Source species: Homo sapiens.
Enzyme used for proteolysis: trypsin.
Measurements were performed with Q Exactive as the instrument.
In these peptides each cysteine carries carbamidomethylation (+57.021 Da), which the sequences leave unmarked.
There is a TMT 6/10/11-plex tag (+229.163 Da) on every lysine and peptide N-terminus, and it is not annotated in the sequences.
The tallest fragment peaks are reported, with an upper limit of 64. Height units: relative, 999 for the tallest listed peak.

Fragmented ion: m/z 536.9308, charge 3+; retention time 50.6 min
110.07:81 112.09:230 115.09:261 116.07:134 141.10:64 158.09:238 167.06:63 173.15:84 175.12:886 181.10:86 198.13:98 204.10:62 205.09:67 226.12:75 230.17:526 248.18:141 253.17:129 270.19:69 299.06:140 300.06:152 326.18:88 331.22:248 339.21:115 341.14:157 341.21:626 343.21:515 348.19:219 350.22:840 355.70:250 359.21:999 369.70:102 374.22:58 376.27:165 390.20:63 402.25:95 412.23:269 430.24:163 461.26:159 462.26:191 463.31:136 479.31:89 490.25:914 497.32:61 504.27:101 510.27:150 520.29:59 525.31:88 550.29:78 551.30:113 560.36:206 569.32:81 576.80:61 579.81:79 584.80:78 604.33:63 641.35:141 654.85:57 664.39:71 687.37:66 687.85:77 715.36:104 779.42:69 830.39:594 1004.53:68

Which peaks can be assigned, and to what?
y1 175.12 | y3 343.21 | y6(2+) 390.20 | b1 359.21 | b2 490.25 | b4 715.36 | b5 830.39 | b7(2+) 550.29 | y1-NH3 158.09 | y3-NH3 326.18 | y4-H3PO4 412.23 | y6-H3PO4(2+) 341.21 | y10-H3PO4(2+) 576.80 | b8-H3PO4(2+) 584.80 | a1 331.22 | a2 462.26 | a4 687.37 | prec-H3PO4(3+) 504.27 | int PQ 226.12 | int LR 270.19 | int PQD 341.14 | R-NH3 immonium 112.09 | intact tag 230.17

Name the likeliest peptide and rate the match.
#1 EMPQDLRS(ph)PAR	very high, 99%

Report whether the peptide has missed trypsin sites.
Missed cleavages: 1; C-terminal to R7.

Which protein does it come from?
Small glutamine-rich tetratricopeptide repeat-containing protein alpha (SGTA, O43765), residues 70 to 80.

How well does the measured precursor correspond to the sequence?
We calculate m/z 536.9304, so the error is +0.7 ppm.

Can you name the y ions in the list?
y1, y3 and y6.